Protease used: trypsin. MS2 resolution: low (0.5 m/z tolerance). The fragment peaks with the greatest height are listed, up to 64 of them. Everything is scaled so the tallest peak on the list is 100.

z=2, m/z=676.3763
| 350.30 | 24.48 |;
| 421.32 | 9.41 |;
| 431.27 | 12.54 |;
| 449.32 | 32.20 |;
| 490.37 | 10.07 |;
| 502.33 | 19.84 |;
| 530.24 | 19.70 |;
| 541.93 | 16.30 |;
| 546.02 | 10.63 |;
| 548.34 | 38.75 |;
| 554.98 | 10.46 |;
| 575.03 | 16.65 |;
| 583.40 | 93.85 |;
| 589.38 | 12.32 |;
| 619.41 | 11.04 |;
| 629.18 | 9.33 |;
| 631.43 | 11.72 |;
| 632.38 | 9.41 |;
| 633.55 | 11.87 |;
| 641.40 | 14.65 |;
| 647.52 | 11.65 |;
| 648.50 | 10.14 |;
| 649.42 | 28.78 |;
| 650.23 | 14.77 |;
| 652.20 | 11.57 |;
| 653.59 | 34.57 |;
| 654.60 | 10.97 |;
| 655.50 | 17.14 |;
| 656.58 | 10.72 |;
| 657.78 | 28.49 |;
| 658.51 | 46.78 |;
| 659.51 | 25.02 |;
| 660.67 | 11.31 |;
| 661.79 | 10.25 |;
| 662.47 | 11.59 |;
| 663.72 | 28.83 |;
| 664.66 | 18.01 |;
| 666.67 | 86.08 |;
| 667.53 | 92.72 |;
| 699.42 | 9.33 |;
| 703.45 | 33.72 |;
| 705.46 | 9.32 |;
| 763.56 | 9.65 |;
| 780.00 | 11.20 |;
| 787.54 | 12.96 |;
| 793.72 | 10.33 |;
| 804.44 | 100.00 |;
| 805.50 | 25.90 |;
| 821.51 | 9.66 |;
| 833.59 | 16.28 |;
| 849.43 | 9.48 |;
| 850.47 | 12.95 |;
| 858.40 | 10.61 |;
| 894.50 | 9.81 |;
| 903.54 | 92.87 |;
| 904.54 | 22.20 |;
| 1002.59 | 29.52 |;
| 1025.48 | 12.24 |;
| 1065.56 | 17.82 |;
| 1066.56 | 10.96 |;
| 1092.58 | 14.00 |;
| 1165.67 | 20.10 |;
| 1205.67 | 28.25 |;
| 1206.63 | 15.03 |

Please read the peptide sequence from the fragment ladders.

The 2+ precursor ion, m/z 676.3763, has neutral mass 1350.738 Da.

y series | from C-terminus | start H2O + H+ (19.018):
y ion 502.33: +483.31 = a gap, not read here
y ion 589.38: +87.05 = S
y ion 703.45: +114.07 = N
y ion 804.44: +100.99 = T
y ion 903.54: +99.10 = V
y ion 1002.59: +99.05 = V
y ion 1165.67: +163.08 = Y
The last y ion falls 186.08 short of MH+, which corresponds to a gap that fits W, or A + D, or E + G, or S + V (order open)

b ions, from the N-terminus, starting at a proton (1.007):
b ion 350.30: +349.29 = a gap that fits W + Y (order open)
b ion 449.32: +99.02 = V
b ion 548.34: +99.02 = V
b ion 649.42: +101.08 = T
b ion 763.56: +114.14 = N
b ion 850.47: +86.91 = S
b ion 1092.58: +242.11 = a gap that fits E + L/I, or K/Q + N (order open)
b ion 1205.67: +113.09 = L/I
The gap from the last b ion to the whole peptide (MH+, less water) is 128.06, which corresponds to K/Q

Partial sequence: {186.08}YVVTNS{242.11}L(K/Q). Leu and Ile weigh the same, so both are written L.

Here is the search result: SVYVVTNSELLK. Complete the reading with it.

SV weighs 186.100, for the gap of 186.08.
EL weighs 242.127, for the gap of 242.11.
The peptide's calculated mass is 1350.739 Da.

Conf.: secure
Labelled peaks: y4+ at 502.33, y5+ at 589.38, y6+ at 703.45, y7+ at 804.44, y8+ at 903.54, y9+ at 1002.59, y10+ at 1165.67, y10++ at 583.40, b3+ at 350.30, b4+ at 449.32, b5+ at 548.34, b6+ at 649.42, b7+ at 763.56, b8+ at 850.47, b10+ at 1092.58, b11+ at 1205.67, b4-H2O+ at 431.27, b5-H2O+ at 530.24, b6-H2O+ at 631.43, a4+ at 421.32, precursor-H2O++ at 667.53, b6+ iso1 at 650.23, y7+ iso1 at 805.50, y8+ iso1 at 904.54, b11+ iso1 at 1206.63